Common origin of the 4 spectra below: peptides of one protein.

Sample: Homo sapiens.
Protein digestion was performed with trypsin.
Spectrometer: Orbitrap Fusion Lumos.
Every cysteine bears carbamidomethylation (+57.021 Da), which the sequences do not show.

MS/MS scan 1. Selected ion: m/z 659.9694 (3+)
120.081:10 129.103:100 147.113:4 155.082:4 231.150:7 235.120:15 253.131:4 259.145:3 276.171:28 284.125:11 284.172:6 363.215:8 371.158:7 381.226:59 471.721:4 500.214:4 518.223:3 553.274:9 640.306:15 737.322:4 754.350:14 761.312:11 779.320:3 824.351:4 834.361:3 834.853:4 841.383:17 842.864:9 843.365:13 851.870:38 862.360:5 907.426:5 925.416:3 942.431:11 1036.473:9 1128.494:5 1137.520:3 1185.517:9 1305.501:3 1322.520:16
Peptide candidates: {"FKPGESFGGETSNSGDPHK": "99%"}
Identified fragments: 129.103 y1-H2O; 381.226 y3; 851.870 y17++; 276.171 b2; 841.383 y8; 640.306 y6; 235.120 int. PH; 754.350 y7; 843.365 y17-NH3++; 284.125 int. PGE; 942.431 y9; 120.081 imm(F); 553.274 y5; 1036.473 b10; 1185.517 y12; 842.864 y17-H2O++; 363.215 y3-H2O; 371.158 int. PGES; 284.172 y2; 907.426 b9; 1128.494 y11; 471.721 y9++; 147.113 y1; 737.322 y7-NH3; 824.351 y8-NH3; 155.082 int. PG; 259.145 b2-NH3; 518.223 int. PGESF; 1137.520 b11

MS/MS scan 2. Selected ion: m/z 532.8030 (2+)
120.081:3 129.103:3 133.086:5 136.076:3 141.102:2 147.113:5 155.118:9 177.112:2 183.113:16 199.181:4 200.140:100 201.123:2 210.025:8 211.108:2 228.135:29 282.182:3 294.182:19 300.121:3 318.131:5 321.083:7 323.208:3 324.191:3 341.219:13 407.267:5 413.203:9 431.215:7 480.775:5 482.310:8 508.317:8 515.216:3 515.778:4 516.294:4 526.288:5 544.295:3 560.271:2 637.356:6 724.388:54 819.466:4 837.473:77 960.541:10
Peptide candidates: {"NLLSETIFK": "99%"}
Identified fragments: 200.140 a2; 837.473 y7; 724.388 y6; 228.135 b2; 294.182 y2; 183.113 int. LS-H2O; 341.219 b3; 508.317 y4; 431.215 int. LSET; 637.356 y5; 407.267 y3; 318.131 int. SET; 147.113 y1; 819.466 y7-H2O; 324.191 b3-NH3; 300.121 int. SET-H2O; 129.103 y1-H2O; 120.081 imm(F); 323.208 b3-H2O; 211.108 b2-NH3; 201.123 int. LS

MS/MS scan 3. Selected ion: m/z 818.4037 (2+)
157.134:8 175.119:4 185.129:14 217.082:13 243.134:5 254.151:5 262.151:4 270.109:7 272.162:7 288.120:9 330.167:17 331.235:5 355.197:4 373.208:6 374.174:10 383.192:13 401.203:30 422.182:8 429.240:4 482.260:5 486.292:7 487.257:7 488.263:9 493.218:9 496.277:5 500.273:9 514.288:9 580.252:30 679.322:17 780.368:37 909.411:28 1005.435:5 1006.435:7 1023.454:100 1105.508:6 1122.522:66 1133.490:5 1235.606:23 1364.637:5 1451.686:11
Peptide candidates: {"IASELVNETVSACSR": "99%"}
Identified fragments: 1023.454 y9; 1122.522 y10; 780.368 y7; 401.203 b4; 580.252 y5; 909.411 y8; 1235.606 y11; 330.167 int. SEL; 679.322 y6; 185.129 b2; 217.082 int. SE; 383.192 b4-H2O; 1451.686 y13; 288.120 int. ASE; 493.218 y4; 514.288 b5; 157.134 a2; 422.182 y3; 486.292 a5; 1006.435 y9-NH3; 272.162 b3; 270.109 int. ASE-H2O; 373.208 a4; 496.277 b5-H2O; 1005.435 y9-H2O; 254.151 b3-H2O; 243.134 int. EL; 175.119 y1; 262.151 y2

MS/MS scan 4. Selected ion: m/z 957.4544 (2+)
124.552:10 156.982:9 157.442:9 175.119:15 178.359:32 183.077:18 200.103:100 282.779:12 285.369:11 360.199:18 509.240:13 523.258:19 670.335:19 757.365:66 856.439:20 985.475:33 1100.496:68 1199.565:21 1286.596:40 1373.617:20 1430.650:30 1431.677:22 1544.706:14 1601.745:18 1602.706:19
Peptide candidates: {"AQLGNGSSVDEVSFYANR": "99%"}
Identified fragments: 200.103 b2; 1100.496 y9; 757.365 y6; 1286.596 y11; 985.475 y8; 1430.650 y13; 1199.565 y10; 1373.617 y12; 856.439 y7; 523.258 y4; 670.335 y5; 1601.745 y15; 183.077 b2-NH3; 360.199 y3; 175.119 y1; 1544.706 y14

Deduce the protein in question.
A-kinase anchor protein 3 (AKAP3, O75969).

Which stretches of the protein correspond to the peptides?
FKPGESFGGETSNSGDPHK (61-79), AQLGNGSSVDEVSFYANR (113-130), IASELVNETVSACSR (174-188), NLLSETIFK (600-608).

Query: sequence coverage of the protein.
That is 61 of 853 residues, so 7%.